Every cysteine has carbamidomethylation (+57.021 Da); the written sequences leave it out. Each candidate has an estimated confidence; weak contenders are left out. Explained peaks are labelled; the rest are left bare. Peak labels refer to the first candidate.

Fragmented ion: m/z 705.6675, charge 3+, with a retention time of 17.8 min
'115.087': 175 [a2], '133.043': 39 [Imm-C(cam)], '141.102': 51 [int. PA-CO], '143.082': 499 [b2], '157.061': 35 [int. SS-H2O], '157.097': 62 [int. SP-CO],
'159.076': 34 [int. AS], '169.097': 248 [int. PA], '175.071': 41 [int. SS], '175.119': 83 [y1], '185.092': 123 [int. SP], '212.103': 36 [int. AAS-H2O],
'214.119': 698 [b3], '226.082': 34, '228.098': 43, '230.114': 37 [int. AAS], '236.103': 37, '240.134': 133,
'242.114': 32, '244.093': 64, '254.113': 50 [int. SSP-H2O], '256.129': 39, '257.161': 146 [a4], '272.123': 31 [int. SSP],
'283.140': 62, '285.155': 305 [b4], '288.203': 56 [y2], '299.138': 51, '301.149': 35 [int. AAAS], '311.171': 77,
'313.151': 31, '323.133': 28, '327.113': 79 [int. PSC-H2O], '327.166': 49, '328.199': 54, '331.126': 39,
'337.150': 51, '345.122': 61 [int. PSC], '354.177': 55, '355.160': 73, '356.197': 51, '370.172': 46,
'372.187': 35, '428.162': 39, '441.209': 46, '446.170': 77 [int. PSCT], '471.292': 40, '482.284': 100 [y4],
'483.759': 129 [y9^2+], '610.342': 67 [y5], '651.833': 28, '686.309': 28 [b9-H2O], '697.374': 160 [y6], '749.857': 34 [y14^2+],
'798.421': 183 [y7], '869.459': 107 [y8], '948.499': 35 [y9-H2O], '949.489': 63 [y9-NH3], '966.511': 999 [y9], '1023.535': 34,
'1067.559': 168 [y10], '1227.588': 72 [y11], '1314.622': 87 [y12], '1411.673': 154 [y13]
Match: AAAAASSSSPSCTPATSQGHLR (high)
Mass error: -0.2 ppm
Matched intensity: 81%
Bond coverage: 16 of 21

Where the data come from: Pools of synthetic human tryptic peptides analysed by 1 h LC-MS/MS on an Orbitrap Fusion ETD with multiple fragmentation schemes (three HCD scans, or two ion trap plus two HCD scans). Recorded for this sample: run type: standard. MS2 fragmentation method: HCD. Source: synthetic peptides.